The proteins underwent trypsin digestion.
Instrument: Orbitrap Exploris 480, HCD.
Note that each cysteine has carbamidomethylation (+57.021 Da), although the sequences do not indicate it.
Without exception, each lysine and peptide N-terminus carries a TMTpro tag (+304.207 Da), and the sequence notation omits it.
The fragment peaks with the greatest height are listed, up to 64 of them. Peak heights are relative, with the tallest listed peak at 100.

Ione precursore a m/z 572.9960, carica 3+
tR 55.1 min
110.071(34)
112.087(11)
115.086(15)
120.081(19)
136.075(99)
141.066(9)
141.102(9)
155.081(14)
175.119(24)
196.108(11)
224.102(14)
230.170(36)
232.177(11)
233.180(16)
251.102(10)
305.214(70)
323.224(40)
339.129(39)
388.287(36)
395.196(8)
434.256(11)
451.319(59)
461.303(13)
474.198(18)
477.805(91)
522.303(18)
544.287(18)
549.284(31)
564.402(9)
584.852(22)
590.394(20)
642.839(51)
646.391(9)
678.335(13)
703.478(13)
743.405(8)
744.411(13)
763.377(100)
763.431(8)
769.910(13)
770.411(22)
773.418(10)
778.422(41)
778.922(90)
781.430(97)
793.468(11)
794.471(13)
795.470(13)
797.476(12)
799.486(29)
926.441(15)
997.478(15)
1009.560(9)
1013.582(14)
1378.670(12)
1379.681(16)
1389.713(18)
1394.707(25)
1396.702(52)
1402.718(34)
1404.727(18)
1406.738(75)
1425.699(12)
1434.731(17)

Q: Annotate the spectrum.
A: Imm-R-17 = 112.087, Imm-Y = 136.075, cleaved tag = 305.214, b1 = 434.256, y1 = 451.319, y5^2+ = 477.805, b2 = 549.284, y7^2+ = 584.852, y2-17 = 590.394, y3-17 = 703.478, b4 = 763.377, b5 = 926.441, b6 = 997.478

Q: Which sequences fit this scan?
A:
* EDVDYAIRK (0.99)